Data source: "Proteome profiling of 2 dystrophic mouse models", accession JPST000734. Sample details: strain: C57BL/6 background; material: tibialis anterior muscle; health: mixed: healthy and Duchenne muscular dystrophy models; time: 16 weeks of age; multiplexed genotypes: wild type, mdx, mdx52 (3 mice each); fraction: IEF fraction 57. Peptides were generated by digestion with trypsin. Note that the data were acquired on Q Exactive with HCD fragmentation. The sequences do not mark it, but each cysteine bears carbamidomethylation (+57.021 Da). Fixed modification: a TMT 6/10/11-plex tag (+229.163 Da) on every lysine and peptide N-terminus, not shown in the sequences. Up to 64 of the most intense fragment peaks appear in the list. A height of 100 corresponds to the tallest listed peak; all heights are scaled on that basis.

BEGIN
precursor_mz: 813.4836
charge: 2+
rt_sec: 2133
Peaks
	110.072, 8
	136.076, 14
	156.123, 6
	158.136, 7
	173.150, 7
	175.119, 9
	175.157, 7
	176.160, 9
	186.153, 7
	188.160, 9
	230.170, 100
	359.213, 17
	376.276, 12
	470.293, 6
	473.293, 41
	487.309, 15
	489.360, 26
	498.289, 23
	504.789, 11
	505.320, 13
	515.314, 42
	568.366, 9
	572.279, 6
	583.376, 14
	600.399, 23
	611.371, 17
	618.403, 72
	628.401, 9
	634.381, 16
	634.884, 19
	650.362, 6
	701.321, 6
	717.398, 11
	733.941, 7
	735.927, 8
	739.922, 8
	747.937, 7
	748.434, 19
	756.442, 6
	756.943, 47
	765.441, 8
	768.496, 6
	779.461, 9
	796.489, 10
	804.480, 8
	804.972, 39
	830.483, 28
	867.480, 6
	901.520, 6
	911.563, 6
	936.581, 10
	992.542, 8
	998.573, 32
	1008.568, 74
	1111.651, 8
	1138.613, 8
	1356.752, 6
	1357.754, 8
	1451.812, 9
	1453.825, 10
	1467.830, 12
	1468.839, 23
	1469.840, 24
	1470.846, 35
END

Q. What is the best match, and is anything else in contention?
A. Q[+0.9840]RLPAPDEKI
P(correct): 99%
Not ruled out: nothing close

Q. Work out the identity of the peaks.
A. {"tag ion": 230.17, "b_1": 359.21, "int(EK)": 487.31, "y_2": 489.36, "b_2-NH3": 498.29, "b_7++": 504.79, "b_2": 515.31, "a_3": 600.40, "b_3-NH3": 611.37, "y_3": 618.40, "b_3": 628.40, "y_9++": 634.38, "y_9++ iso1": 634.88, "b_9++": 747.94, "a_5": 768.50, "b_5-NH3": 779.46, "b_5": 796.49, "p-H2O++": 804.48, "p-NH3++": 804.97, "y_5": 830.48, "int(PAPDEK)": 867.48, "y_6": 901.52, "y_7": 998.57, "b_7": 1008.57, "y_8": 1111.65}

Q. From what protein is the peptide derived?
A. Glycogen phosphorylase, muscle form (Pygm, Q9WUB3), residues 833 to 842 (not unique: other genes encoding it, 1).

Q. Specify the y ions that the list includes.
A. y2, y3, y5, y6, y7, y8 and y9.

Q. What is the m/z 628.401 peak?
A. m/z 628.401 is identified as b_3, representing the first 3 residues (QRL), charge 1+.